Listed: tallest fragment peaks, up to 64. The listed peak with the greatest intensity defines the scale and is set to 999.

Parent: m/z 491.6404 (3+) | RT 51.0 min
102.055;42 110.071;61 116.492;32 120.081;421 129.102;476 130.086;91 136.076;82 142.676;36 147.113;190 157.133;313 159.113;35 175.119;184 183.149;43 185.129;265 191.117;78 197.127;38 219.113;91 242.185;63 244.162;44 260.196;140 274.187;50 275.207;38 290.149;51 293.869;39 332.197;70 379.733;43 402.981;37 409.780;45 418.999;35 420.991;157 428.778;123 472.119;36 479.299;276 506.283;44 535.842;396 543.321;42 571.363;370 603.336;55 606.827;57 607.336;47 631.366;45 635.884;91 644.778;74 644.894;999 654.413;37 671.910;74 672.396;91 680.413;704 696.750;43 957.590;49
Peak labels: 175.119 = y1, 244.162 = y4^2+, 428.778 = y8^2+, 957.590 = y9, 479.299 = y9^2+, 535.842 = y10^2+, 571.363 = y11^2+, 644.894 = y12^2+, 680.413 = y13^2+, 185.129 = b2, 332.197 = b3, 635.884 = y12-H2O^2+, 671.910 = y13-NH3^2+, 157.133 = a2, 191.117 = internal AF-CO, 219.113 = internal AF, 242.185 = internal IK, 290.149 = internal AFA, 120.081 = imm(F)
Proposed sequence: IAFAITAIKGVGRR
Posterior probability: 99%
Modified residues: none
Theoretical neutral mass: 1471.8987 Da
Explained intensity: 67%
Bond coverage: 8 of 13
Order not shown by the fragments: A7-G10, V11-R13

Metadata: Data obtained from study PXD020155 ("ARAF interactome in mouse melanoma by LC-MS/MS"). The material is from Mus musculus. Recorded for this sample: strain: NRAS-mutated mouse melanoma cells; material: cultured melanoma cells; medium: HAM F-12 with 10% fetal bovine serum; extract: anti-ARAF immunoprecipitation, on-bead tryptic digest. Digest: trypsin. Recorded with HCD fragmentation (instrument: Q Exactive HF-X).